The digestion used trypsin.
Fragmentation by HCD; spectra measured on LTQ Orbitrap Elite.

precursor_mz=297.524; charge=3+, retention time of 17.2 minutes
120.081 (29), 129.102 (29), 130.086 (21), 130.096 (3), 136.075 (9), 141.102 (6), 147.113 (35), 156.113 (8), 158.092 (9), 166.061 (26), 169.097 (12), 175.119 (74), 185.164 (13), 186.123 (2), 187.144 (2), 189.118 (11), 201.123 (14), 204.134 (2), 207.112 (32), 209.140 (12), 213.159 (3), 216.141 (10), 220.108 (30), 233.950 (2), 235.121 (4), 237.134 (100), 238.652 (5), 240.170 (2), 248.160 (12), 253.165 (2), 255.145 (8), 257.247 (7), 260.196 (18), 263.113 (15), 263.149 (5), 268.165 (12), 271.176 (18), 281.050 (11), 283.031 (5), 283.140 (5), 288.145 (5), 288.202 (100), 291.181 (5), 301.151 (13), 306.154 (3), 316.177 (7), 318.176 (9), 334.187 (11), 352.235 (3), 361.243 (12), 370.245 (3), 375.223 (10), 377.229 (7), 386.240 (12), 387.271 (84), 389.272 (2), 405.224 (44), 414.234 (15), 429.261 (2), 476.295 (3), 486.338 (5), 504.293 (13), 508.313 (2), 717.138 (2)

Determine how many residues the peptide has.
Residues: 8.

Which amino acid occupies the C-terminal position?
R (arginine).

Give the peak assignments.
y1+	175.119
y2+	288.202
y3+	387.271
y4+	486.338
b2+	237.134
b3+	334.187
b4+	405.224
b5+	504.293
y1-NH3+	158.092
y2-NH3+	271.176
y3-NH3+	370.245
b3-H2O+	316.177
a2+	209.140
a4+	377.229
a5+	476.295
internal PA-CO	141.102
internal PA	169.097
internal VI-CO	185.164
internal VI	213.159
internal PAV	268.165
internal HPA	306.154

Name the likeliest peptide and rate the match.
1. VHPAVVIR (confident)

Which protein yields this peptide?
Large ribosomal subunit protein uL14 (RPL23, P62829), residues 76 to 83.

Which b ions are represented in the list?
b2, b3, b4 and b5.

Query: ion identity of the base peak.
The ion b2+ gives the peak at m/z 237.134; it corresponds to the first 2 residues (VH), charge 1+.

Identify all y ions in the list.
y1, y2, y3 and y4.